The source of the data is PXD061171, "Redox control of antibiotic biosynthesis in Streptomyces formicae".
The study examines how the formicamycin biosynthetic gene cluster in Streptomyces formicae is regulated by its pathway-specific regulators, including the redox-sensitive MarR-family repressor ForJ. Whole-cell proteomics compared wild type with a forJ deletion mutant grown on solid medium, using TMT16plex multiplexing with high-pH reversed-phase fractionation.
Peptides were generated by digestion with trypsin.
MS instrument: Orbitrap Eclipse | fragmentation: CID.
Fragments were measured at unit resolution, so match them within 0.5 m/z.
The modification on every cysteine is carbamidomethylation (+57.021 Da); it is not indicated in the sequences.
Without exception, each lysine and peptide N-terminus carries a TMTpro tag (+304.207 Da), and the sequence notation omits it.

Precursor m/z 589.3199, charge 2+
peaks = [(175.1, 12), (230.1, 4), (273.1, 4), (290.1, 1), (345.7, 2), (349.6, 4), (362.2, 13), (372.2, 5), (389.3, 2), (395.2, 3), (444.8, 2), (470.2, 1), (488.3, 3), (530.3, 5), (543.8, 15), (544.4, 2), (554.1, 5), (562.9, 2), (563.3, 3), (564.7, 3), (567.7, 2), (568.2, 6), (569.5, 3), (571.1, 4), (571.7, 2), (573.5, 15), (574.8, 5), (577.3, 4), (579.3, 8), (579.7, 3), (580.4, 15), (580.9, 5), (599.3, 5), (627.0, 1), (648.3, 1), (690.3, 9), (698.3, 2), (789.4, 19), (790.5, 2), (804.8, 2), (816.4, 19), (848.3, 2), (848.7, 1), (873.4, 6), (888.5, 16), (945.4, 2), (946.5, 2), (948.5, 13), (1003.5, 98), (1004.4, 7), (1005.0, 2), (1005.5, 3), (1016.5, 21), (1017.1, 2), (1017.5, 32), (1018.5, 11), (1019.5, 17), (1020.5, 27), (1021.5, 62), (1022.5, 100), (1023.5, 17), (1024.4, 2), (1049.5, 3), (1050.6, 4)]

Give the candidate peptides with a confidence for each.
GPACVVDR - very high, 99%

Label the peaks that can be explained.
175.1: y1; 273.1: y2-NH3; 290.1: y2; 362.2: b1; 372.2: y3-NH3; 389.3: y3; 470.2: y4-H2O; 488.3: y4; 530.3: b3; 580.4: precursor-H2O++; 690.3: b4; 789.4: b5; 790.5: b5 isotope; 816.4: y7; 888.5: b6; 1003.5: b7; 1004.4: b7 isotope

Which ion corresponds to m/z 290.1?
The annotation at m/z 290.1 is y2, which stands for the last 2 residues (DR), charge 1+.